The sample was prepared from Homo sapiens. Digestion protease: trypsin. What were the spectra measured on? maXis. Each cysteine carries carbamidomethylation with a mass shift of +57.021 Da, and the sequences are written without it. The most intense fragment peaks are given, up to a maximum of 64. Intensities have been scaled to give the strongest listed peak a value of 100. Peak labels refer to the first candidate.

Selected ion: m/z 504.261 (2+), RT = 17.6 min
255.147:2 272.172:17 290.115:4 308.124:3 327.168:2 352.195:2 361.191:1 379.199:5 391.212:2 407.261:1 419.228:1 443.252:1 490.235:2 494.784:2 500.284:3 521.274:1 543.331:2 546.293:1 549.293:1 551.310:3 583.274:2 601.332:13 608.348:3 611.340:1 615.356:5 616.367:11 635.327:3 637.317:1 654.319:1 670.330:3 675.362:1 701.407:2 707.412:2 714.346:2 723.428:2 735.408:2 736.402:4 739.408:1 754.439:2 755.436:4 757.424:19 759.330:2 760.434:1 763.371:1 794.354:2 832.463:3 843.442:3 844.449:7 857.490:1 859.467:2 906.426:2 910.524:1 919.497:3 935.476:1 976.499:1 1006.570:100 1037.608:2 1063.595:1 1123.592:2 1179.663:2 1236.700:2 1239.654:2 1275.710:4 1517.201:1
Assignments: [(272.172, "y2 +PR"), (500.284, "y4 +LD"), (601.332, "y5 +T"), (757.424, "y7 +GV"), (844.449, "y8 +S"), (308.124, "b3 +YSG"), (255.147, "y2-NH3"), (739.408, "y7-H2O"), (290.115, "b3-H2O"), (490.235, "b5-H2O")]
Possible identities: {"YSGVTLDPR": 0.99}
PTMs: none
Theoretical neutral mass: 1006.5084 Da
Matched intensity: 25%
Protein: Complement C5 (C5, P01031)
Taxon: Homo sapiens
Termini: one end was not made by the enzyme
Residues the ladder does not order: L6-D7, P8-R9